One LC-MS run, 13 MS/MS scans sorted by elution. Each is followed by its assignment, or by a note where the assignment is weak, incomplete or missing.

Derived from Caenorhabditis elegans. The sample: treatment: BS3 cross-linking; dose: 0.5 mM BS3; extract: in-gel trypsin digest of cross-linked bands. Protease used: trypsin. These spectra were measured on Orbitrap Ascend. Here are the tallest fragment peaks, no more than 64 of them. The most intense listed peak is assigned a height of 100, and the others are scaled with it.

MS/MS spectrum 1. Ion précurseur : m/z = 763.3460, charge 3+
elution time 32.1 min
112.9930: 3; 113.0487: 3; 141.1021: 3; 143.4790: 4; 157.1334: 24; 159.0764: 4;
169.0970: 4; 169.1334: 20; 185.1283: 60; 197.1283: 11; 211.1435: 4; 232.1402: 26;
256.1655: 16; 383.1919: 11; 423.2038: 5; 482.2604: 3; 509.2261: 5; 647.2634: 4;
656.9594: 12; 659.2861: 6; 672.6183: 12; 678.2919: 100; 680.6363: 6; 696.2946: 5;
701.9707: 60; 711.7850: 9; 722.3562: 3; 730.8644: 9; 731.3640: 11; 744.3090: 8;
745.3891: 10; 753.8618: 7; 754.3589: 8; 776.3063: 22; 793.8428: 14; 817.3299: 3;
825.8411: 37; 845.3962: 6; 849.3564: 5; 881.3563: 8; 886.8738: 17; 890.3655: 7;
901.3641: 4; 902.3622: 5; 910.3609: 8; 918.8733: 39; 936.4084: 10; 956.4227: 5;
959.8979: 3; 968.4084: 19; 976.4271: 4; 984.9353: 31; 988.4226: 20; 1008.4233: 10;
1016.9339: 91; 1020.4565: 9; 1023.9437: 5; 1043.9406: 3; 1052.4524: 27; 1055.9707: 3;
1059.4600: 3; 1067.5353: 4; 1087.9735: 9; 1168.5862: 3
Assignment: LAAPVE(+57.02)VEEM(+15.99)EGDNNRNDGR [75%]
Observed mass: 2287.016 Da
Fragment annotation: 678.29 y17+++ | 1016.93 y17++ | 701.97 y18+++ | 185.13 b2 | 918.87 y15++ | 825.84 y14++ | 984.94 y17-CH4SO++ | 1052.45 y18++ | 232.14 y2 | 157.13 a2 | 776.31 y13++ | 169.13 int PV-CO | 968.41 y16++ | 886.87 y15-CH4SO++ | 256.17 b3 | 793.84 y14-CH4SO++ | 197.13 int PV | 383.19 int PVE(+57.02) | 936.41 y16-CH4SO++ | 1008.42 y17-NH3++ | 1087.97 y19++ | 711.79 y12++ | 1020.46 y18-CH4SO++ | 910.36 y15-NH3++ | 744.31 y13-CH4SO++ | 845.40 y7 | 423.20 y7++ | 509.23 y9++ | 647.26 y11++ | 169.10 int AP | 959.90 y16-NH3++ | 817.33 y14-NH3++ | 1043.94 y18-NH3++ | 1055.97 y19-CH4SO++ | 141.10 int AP-CO | 482.26 int PVE(+57.02)V

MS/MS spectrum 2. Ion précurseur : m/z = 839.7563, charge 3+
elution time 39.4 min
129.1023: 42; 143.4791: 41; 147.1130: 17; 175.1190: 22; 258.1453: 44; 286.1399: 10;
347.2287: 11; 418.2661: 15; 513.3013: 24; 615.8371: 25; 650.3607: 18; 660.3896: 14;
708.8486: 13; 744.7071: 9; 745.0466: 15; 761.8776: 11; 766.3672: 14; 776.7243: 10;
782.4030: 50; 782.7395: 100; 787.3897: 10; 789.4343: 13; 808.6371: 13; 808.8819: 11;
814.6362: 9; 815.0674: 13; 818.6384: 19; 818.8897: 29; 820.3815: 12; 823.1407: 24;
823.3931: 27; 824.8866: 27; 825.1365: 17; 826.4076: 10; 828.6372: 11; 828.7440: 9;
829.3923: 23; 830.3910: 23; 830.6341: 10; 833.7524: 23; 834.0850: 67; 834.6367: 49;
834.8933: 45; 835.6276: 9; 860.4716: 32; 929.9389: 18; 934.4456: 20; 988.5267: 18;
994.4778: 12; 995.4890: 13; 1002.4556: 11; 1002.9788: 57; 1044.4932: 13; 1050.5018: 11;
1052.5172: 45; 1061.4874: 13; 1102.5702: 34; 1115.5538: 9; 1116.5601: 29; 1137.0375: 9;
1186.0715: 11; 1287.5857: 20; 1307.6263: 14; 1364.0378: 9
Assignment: D(+57.02)LKVHSEEYEKNQAEIEATVK [50%]; alternatively (+57.02)-DLKVHSEEYEKNQAEIEATVK [15%]
Observed mass: 2516.247 Da
Fragment annotation (best match): 782.74 y20+++ isotope | 834.09 p-NH3+++ | 1002.98 y17++ | 782.40 y20+++ | 1052.52 y18++ | 258.15 a2 | 129.10 y1-H2O | 1102.57 y10 | 860.47 y8 | 1116.56 y19++ | 615.84 y11++ | 513.30 b4 | 829.39 b13++ | 833.75 p-H2O+++ | 934.45 y16++ | 1287.59 b10 | 988.53 y9 | 650.36 b5 | 147.11 y1 | 745.05 y19+++ isotope | 418.27 y4 | 660.39 y6 | 789.43 y7 | 995.49 b8 | 820.38 b13-H2O++ | 1186.07 b20++ | 347.23 y3 | 1050.50 b17++ | 826.41 y14++ | 286.14 b2 | 744.71 y19+++

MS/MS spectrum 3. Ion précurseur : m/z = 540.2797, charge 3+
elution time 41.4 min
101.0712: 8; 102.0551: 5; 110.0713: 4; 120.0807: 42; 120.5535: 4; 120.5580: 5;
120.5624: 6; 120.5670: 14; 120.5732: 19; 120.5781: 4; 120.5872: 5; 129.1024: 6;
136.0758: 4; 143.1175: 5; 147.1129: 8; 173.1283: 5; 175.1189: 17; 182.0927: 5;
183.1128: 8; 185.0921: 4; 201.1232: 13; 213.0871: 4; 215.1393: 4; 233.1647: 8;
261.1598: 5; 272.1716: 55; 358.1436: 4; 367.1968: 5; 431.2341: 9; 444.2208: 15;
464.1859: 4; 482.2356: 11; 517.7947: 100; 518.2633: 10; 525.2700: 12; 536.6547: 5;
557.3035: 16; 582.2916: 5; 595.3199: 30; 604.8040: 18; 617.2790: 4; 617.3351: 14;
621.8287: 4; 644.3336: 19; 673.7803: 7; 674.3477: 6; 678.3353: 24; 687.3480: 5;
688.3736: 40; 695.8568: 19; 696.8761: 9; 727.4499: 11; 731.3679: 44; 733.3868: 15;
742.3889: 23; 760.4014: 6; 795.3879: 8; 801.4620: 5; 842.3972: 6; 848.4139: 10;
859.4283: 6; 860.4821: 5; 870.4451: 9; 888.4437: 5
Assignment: EVDRIFQSSID(+57.02)PR [90%]
Formula: C69H111N21O24
Monoisotopic mass: 1617.8111 Da
Error: +3.8 ppm
From protein: Mitotic chromosome and X-chromosome-associated protein mix-1 (mix-1, Q09591)
Observed mass: 1617.817 Da
Stretches of unproven order: E1-V2, D3-F6
Fragment annotation: 272.17 y2 | 731.37 y6 | 120.08 immonium F | 595.32 b5-H2O | 742.39 b6-H2O | 644.33 y5 | 695.86 y11++ | 175.12 y1 | 557.30 y4 | 444.22 y3 | 201.12 a2 | 482.24 b4-H2O | 870.45 b7-H2O | 101.07 immonium Q | 233.16 int IF-CO | 859.43 y7 | 760.40 b6 | 842.40 y7-NH3 | 102.06 a1 | 687.35 y11-NH3++ | 261.16 int IF

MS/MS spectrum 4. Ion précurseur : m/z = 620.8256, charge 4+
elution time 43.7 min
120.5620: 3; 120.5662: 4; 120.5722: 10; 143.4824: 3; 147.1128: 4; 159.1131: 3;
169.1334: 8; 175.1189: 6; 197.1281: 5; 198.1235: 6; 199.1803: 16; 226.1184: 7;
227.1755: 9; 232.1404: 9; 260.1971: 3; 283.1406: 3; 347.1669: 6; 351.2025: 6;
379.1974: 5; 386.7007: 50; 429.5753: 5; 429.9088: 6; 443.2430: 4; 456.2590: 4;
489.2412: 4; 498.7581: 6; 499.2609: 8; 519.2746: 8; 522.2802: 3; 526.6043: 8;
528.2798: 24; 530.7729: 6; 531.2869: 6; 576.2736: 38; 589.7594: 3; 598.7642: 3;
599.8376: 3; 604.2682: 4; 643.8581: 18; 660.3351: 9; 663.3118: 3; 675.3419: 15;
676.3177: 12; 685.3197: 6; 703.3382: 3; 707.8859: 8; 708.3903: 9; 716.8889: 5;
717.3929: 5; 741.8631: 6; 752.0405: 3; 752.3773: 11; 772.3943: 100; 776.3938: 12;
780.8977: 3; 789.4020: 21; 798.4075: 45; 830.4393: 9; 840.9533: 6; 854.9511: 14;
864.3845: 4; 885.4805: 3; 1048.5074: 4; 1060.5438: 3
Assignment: unassigned
Observed mass: 2479.273 Da

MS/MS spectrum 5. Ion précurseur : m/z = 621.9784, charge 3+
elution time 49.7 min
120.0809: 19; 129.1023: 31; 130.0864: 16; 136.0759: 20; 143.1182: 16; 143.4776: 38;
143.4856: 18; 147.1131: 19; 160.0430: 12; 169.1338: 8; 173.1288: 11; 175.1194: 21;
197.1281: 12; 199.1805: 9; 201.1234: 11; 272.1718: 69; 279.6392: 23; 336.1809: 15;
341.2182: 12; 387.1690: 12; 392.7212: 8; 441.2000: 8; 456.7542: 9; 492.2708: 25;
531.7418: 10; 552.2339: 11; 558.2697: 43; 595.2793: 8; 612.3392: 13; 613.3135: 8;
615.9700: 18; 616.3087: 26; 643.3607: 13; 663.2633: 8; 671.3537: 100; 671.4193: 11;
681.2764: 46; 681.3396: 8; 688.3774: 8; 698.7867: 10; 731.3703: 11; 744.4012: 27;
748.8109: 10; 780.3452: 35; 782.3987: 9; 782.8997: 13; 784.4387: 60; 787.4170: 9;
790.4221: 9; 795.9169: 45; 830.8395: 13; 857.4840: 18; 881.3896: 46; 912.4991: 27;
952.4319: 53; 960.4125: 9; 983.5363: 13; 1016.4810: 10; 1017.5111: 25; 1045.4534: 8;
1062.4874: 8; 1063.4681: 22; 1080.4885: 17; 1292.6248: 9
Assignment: (+42.01)-REVMLLQATVEEM(+15.99)EK [70%]
Observed mass: 1862.913 Da
Fragment annotation: 671.35 b5 | 784.44 b6 | 952.43 y8 | 881.39 y7 | 681.28 y5 | 558.27 b4 | 780.35 y6 | 129.10 y1-H2O | 912.50 b7 | 616.31 p-NH3+++ | 492.27 b8++ | 279.64 b4++ | 1063.47 y9-NH3 | 147.11 y1 | 615.97 p-H2O+++ | 1080.49 y9 | 130.09 y1-NH3 | 336.18 b5++ | 983.54 b8 | 643.36 a5 | 552.23 y4 | 201.12 int TV | 173.13 int TV-CO | 531.74 y9-H2O++ | 456.75 b7++ | 392.72 b6++ | 1062.49 y9-H2O | 441.20 y7++ | 663.26 y5-H2O

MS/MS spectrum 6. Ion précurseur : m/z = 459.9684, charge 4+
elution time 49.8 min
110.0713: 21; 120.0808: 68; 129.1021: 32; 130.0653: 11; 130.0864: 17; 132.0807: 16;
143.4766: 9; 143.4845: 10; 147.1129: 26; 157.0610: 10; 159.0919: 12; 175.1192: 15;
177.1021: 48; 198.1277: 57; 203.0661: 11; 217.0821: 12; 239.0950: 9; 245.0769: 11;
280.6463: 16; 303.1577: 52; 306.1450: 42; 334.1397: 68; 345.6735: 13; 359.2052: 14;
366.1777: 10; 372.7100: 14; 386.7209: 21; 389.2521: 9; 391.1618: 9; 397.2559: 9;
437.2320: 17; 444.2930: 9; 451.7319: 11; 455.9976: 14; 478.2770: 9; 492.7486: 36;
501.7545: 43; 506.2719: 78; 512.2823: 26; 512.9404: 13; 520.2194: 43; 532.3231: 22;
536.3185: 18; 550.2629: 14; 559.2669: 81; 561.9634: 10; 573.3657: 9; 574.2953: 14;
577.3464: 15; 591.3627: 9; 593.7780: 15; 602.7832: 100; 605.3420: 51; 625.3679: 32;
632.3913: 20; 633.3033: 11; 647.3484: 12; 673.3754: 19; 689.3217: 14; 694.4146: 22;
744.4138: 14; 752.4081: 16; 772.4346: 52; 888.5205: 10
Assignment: (+57.02)-FEWLSDEEAHFNKK [55%]; alternatively FE(+57.02)WLSDEEAHFNKK [20%]
Observed mass: 1835.844 Da
Fragment annotation (best match): 602.78 y10++ | 559.27 y9++ | 334.14 b2 | 120.08 immonium F | 177.10 a1 | 520.22 b3 | 501.75 y8++ | 306.15 a2 | 492.75 y8-H2O++ | 129.10 y1-H2O | 147.11 y1 | 110.07 immonium H | 673.38 y5 | 536.32 y4 | 130.09 y1-NH3 | 437.23 y7++ | 593.78 y10-H2O++ | 744.41 y6 | 372.71 y6++ | 550.26 y9-H2O++ | 159.09 immonium W | 217.08 int DE-CO | 245.08 int DE | 203.07 int SD | 633.30 b4 | 389.25 y3

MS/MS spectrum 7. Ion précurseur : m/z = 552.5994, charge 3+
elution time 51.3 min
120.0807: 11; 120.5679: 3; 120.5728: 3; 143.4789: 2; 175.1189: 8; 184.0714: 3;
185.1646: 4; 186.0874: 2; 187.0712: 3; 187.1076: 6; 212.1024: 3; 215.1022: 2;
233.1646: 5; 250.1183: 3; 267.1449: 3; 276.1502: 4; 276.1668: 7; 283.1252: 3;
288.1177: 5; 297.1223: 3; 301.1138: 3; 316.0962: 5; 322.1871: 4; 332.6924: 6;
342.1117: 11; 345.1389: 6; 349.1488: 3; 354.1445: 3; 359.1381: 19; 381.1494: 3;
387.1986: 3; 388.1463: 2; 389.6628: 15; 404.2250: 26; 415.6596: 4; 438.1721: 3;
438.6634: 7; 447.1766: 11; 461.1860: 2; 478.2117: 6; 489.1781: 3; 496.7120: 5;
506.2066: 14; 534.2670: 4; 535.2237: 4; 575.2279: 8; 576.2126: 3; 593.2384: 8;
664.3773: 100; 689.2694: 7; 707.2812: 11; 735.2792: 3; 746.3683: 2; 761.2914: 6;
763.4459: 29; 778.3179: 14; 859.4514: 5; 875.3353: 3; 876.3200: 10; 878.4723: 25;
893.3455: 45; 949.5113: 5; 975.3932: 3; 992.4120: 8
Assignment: (+26.02)-QGM(+15.99)FSNADVLFQTR [90%]
Monoisotopic mass: 1654.7773 Da
Error: -0.6 ppm
From protein: Mitotic chromosome and X-chromosome-associated protein mix-1 (mix-1, Q09591)
Observed mass: 1654.776 Da
Stretches of unproven order: Q1-G2
Fragment annotation: 664.38 y5 | 893.35 b8 | 763.45 y6 | 404.23 y3 | 878.47 y7 | 359.14 b3 | 506.21 b4 | 778.32 b7 | 707.28 b6 | 120.08 immonium F | 342.11 b3-NH3 | 876.32 b8-NH3 | 992.41 b9 | 175.12 y1 | 593.24 b5 | 575.23 b5-H2O | 689.27 b6-H2O | 276.17 y2 | 478.21 a4 | 761.29 b7-NH3 | 332.69 y5++ | 187.11 int DV-CO | 949.51 y8 | 534.27 y4-NH3 | 276.15 y4++ | 576.21 b5-NH3 | 975.39 b9-NH3 | 387.20 y3-NH3 | 267.14 y4-H2O++ | 187.07 int AD | 489.18 b4-NH3 | 349.15 int FSN | 212.10 b2 | 875.34 b8-H2O | 301.11 int NAD | 215.10 int DV | 186.09 int NA | 388.15 int SNAD

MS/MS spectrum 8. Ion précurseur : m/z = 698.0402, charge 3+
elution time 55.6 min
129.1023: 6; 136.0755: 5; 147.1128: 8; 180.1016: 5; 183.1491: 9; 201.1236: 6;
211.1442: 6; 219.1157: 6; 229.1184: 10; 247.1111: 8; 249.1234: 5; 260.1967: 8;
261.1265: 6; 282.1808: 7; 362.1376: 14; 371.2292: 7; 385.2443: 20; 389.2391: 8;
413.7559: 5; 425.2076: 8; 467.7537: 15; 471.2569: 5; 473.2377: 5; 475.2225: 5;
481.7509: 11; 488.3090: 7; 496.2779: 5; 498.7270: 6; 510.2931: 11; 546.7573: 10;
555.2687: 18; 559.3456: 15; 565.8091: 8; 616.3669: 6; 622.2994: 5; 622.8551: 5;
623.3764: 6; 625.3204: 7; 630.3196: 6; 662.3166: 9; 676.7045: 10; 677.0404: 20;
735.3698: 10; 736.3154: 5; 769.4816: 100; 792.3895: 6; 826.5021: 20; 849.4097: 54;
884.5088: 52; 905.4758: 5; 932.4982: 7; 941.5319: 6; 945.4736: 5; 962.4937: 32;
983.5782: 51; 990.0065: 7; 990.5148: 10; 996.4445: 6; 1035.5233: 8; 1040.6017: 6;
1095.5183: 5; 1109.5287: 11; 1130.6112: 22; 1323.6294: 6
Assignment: IDGK(+57.02)TYNIM(+15.99)VDPIAVEIK [70%]
Observed mass: 2091.099 Da
Fragment annotation: 769.48 y7 | 849.41 b7 | 884.51 y8 | 983.58 y9 | 962.49 b8 | 1130.61 y10 | 677.04 p-CH4SO+++ isotope | 385.24 y7++ | 555.27 b9++ | 559.35 y5 | 362.14 int M(+15.99)VD | 481.75 b8++ | 1109.53 b9 | 510.29 int PIAVE | 546.76 b9-NH3++ | 676.70 p-CH4SO+++ | 229.12 b2 | 735.37 b6 | 990.51 y17++ isotope | 662.32 b11++ | 183.15 int PI-CO | 425.21 b7++ | 565.81 y10++ | 247.11 int M(+15.99)V | 260.20 y2 | 147.11 y1 | 389.24 y3 | 371.23 y3-H2O | 990.01 y17++ | 932.50 y16++ | 282.18 int PIA | 488.31 y4 | 129.10 y1-H2O | 201.12 a2 | 219.12 int M(+15.99)V-CO | 261.13 int IM(+15.99) | 211.14 int PI | 1323.63 b11 | 623.38 int PIAVEI | 945.47 b8-NH3 | 136.08 immonium Y | 475.22 int IM(+15.99)VD | 471.26 b4 | 473.24 b8-NH3++

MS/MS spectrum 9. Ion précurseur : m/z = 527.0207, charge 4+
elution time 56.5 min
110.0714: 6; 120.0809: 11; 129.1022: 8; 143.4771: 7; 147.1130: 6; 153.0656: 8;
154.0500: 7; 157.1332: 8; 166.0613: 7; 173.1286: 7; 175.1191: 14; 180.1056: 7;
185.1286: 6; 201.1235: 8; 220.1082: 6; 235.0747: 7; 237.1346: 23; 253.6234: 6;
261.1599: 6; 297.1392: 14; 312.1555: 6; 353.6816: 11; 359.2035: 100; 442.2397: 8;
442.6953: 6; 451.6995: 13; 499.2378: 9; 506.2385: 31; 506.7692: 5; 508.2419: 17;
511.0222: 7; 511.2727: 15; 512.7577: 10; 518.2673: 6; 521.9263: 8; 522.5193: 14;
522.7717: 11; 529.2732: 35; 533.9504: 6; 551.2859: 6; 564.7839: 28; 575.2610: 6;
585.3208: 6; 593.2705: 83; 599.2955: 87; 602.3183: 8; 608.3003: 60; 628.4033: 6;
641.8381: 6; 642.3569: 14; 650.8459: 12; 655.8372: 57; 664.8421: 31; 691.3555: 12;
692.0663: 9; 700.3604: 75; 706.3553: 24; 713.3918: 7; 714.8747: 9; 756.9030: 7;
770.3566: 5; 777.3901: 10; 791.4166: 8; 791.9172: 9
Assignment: VHIN(-17.03)GC(+57.02)HTLLSLALSM(+15.99)PSR [70%]
Observed mass: 2104.054 Da
Fragment annotation: 359.20 y3 | 599.30 b11-H2O++ | 593.27 y5 | 700.36 b13++ | 608.30 b11++ | 655.84 b12-H2O++ | 529.27 y5-CH4SO | 664.84 b12++ | 506.24 y4 | 564.78 b10++ | 706.36 y6 | 237.13 b2 | 508.24 b9++ | 511.27 p-CH4SO++++ isotope | 297.14 y5++ | 522.52 p-H2O++++ | 175.12 y1 | 642.36 y6-CH4SO | 451.70 b8++ | 691.36 b13-H2O++ | 353.68 y6++ | 522.77 p-H2O++++ isotope | 777.39 y7 | 499.24 b9-H2O++ | 791.92 b15-H2O++ isotope | 157.13 int LA-CO | 791.42 b15-H2O++ | 201.12 int LS | 442.24 y4-CH4SO | 173.13 int LS-CO | 235.07 int SM(+15.99) | 180.11 y3++ | 756.90 b14++ | 511.02 p-CH4SO++++ | 713.39 y7-CH4SO | 442.70 b8-H2O++ | 110.07 immonium H | 533.95 b15+++ | 575.26 y5-H2O | 185.13 int LA | 253.62 y4++

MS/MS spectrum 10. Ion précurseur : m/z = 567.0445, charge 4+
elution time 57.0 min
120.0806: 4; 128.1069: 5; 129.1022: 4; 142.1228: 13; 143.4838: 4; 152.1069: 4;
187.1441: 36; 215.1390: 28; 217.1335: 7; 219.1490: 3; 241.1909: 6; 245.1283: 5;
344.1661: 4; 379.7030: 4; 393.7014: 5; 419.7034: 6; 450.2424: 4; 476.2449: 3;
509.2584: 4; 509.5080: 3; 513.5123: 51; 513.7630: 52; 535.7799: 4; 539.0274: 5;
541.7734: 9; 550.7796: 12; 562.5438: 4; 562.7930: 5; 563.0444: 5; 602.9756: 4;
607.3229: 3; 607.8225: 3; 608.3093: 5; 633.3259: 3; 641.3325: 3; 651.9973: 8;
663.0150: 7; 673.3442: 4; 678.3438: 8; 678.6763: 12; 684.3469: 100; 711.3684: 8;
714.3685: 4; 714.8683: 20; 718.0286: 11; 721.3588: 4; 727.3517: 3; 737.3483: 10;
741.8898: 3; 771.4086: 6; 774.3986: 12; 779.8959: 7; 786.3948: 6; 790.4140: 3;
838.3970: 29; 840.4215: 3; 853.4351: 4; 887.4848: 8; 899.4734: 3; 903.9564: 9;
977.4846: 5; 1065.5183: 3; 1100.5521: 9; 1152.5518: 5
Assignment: ITPFTFHGVISNITEM(+15.99)K(+57.02)EK [50%]; alternatively ITPFTFHGVISNITEM(+15.99)KE(+57.02)K [20%]
Observed mass: 2264.149 Da
Fragment annotation (best match): 684.35 y17+++ | 513.76 y17++++ isotope | 513.51 y17++++ | 187.14 a2 | 838.40 y6 | 215.14 b2 | 774.40 y6-CH4SO | 718.03 y18+++ | 737.35 y5 | 903.96 y15++ | 887.48 y7-CH4SO | 652.00 y16+++ | 711.37 y12++ | 779.90 y13++ | 217.13 int PF-CO | 419.70 y6++ | 245.13 int PF | 563.04 p-NH3++++ isotope | 608.31 y4 | 977.48 y16++ | 1152.55 y9 | 562.79 p-NH3++++ | 602.98 y15+++ | 120.08 immonium F | 853.44 y14++ | 562.54 p-H2O++++ | 129.10 y1-H2O | 1065.52 y8 | 633.33 y10++ | 476.24 y7++

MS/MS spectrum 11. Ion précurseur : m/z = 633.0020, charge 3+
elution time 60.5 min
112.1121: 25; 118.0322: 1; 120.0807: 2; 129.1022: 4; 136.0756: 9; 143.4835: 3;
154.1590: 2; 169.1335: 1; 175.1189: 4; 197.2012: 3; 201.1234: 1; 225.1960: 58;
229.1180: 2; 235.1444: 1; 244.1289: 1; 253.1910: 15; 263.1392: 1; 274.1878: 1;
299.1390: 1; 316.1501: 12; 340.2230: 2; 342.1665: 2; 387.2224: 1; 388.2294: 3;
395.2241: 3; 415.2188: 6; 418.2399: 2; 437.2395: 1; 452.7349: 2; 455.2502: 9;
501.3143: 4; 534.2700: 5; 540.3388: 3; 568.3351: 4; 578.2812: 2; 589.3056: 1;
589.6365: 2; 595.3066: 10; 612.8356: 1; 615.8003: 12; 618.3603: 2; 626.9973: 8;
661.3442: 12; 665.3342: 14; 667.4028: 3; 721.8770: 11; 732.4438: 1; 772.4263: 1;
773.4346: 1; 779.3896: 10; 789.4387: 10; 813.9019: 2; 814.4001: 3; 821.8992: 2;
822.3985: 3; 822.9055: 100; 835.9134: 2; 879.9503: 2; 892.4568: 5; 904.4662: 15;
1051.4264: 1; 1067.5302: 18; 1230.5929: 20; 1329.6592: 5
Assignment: (+26.02)-LLSDIVYYDKC(+57.02)LNVR [40%]
Observed mass: 1895.984 Da
Fragment annotation: 822.91 y13++ | 225.20 a2 | 112.11 a1 | 1230.59 y9 | 1067.53 y8 | 253.19 b2 | 904.47 y7 | 665.33 y10++ | 615.80 y9++ | 316.15 int LSD | 661.34 y5 | 721.88 y11++ | 789.44 y6 | 779.39 y12++ | 455.25 b4 | 136.08 immonium Y | 627.00 p-H2O+++ | 415.22 int SDIV | 1329.66 y10 | 534.27 y8++ | 175.12 y1 | 568.34 b5 | 501.31 y4 | 395.22 y6++ | 388.23 y3 | 540.34 a5 | 667.40 b6 | 814.40 y13-NH3++ | 452.73 y7++ | 340.22 b3 | 229.12 int DI | 813.90 y13-H2O++ | 263.14 int VY | 274.19 y2 | 201.12 int LS | 437.24 b4-H2O | 244.13 int DK | 235.14 int VY-CO

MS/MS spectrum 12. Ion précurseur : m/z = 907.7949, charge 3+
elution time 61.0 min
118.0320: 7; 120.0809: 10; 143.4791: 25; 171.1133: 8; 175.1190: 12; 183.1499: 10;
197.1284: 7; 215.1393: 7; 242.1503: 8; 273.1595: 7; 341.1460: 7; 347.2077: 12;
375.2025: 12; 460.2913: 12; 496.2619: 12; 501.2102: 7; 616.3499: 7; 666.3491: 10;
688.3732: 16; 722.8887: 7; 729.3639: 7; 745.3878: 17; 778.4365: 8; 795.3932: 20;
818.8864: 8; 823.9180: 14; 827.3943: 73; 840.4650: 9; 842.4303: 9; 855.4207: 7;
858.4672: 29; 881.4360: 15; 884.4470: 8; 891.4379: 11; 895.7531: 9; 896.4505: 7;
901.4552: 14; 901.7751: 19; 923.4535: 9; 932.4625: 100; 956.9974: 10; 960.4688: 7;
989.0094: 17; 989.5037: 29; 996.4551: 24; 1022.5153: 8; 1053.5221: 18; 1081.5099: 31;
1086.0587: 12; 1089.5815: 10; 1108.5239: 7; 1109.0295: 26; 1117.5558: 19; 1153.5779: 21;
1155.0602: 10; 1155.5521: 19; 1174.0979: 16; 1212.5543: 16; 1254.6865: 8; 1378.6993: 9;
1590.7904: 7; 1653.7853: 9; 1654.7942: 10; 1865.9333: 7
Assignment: GLGFLQEIPIPSNW(+15.99)PVDAM(+15.99)KHSPR [35%]
Observed mass: 2720.363 Da
Fragment annotation: 932.46 y16++ | 827.39 y14++ | 989.50 y17++ isotope | 858.47 b8 | 1153.58 y10 | 795.39 y14-CH4SO++ | 1117.56 y19++ | 1053.52 y18++ | 989.01 y17++ | 745.39 b7 | 1174.10 y20++ | 347.21 a4 | 496.26 y4 | 175.12 y1 | 375.20 b4 | 1654.79 y14 isotope | 1089.58 y10-CH4SO | 120.08 immonium F | 842.43 y7 | 840.47 b8-H2O | 1653.79 y14 | 923.45 y16-H2O++ | 778.44 y7-CH4SO | 242.15 int LQ | 818.89 y14-NH3++ | 171.11 b2 | 501.21 int PSNW(+15.99) | 197.13 int PV | 616.35 b6

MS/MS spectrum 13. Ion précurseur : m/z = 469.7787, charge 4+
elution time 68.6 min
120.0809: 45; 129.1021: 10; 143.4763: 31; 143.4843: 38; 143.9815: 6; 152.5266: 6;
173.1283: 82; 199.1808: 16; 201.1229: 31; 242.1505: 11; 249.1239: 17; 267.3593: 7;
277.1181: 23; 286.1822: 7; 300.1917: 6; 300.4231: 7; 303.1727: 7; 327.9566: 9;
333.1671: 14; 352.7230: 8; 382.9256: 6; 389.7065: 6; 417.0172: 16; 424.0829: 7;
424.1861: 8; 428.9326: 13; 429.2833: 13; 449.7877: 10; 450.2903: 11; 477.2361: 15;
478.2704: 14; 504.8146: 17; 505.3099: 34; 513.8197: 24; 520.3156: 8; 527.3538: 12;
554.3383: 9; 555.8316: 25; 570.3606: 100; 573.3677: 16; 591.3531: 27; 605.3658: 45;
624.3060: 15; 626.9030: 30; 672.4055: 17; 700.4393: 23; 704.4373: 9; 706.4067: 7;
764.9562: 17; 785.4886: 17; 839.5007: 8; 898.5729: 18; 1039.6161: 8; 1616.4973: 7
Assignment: TVFEFLIQLLKDK(+57.02)PK [65%]
Observed mass: 1875.086 Da
Fragment annotation: 570.36 y9++ | 173.13 a2 | 120.08 immonium F | 505.31 y8-NH3++ | 201.12 b2 | 626.90 y10++ | 513.82 y8++ | 700.44 y11++ | 277.12 int FE | 898.57 y7 | 764.96 y12++ | 785.49 y6 | 504.81 y8-H2O++ | 249.12 int FE-CO | 672.41 y5 | 477.24 b4 | 624.31 b5 | 429.28 y3 | 450.29 y7++ isotope | 242.15 int IQ | 449.79 y7++ | 129.10 y1-H2O | 424.19 int FEF | 300.19 y7+++